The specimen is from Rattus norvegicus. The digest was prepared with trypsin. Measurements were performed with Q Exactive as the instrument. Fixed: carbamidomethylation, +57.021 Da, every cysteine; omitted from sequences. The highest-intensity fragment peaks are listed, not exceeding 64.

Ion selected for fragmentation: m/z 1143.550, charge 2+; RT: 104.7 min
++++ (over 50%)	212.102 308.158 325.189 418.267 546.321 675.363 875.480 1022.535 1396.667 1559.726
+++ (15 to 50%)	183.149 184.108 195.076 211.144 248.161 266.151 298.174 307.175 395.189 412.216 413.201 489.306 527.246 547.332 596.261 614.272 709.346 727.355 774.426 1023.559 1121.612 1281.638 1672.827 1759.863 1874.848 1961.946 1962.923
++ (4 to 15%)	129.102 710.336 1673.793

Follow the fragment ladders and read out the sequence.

Neutral precursor mass: 2285.085 Da, from m/z 1143.550 at charge 2+.

From the C-terminus, the y series, with water plus one proton (19.018) as its origin:
y2 248.161: +229.143 = perhaps K + T (order unknown)
y4 418.267: +170.106 = perhaps A + V, or G + L/I (order unknown)
y5 489.306: +71.039 = A
y6 546.321: +57.015 = G
y7 675.363: +129.042 = E
y8 774.426: +99.063 = V
y9 875.480: +101.054 = T
y10 1022.535: +147.055 = F
y11 1121.612: +99.077 = V
y12 1281.638: +160.026 = C(+57.02)
y13 1396.667: +115.029 = D
y14 1559.726: +163.059 = Y
y15 1672.827: +113.101 = L/I
y16 1759.863: +87.036 = S
Beyond the last y ion, up to the whole peptide (MH+): 526.23 = a gap that this step does not resolve

From a start of one proton (1.007), the b ions read from the N-terminal end:
b2 212.102: +211.095 = perhaps N + P (order unknown)
b3 325.189: +113.087 = L/I
b4 412.216: +87.027 = S
b5 527.246: +115.030 = D
b6 614.272: +87.026 = S
b7 727.355: +113.083 = L/I

What the steps support is <gap 211.095>LSDSLYDCVFTVEGA<gap 170.106><gap 229.143>; they leave the rest open. Read L as L or I.

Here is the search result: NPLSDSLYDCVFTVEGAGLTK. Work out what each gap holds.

211.095: NP, 211.096 by calculation
170.106: GL, 170.106 by calculation
229.143: TK, 229.143 by calculation
Peptide mass: 2285.089 Da (calculated).

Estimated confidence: confident, 99%
Peak annotations: y2 248.161 | y4 418.267 | y5 489.306 | y6 546.321 | y7 675.363 | y8 774.426 | y9 875.480 | y10 1022.535 | y11 1121.612 | y12 1281.638 | y13 1396.667 | y14 1559.726 | y15 1672.827 | y16 1759.863 | y17 1874.848 | y18 1961.946 | b2 212.102 | b3 325.189 | b4 412.216 | b5 527.246 | b6 614.272 | b7 727.355 | y1-H2O 129.102 | b2-NH3 195.076 | b3-H2O 307.175 | b3-NH3 308.158 | b4-NH3 395.189 | b6-H2O 596.261 | b7-H2O 709.346 | b7-NH3 710.336 | a2 184.108 | int PL-CO 183.149 | int PL 211.144 | int PLS 298.174 | int PLSD 413.201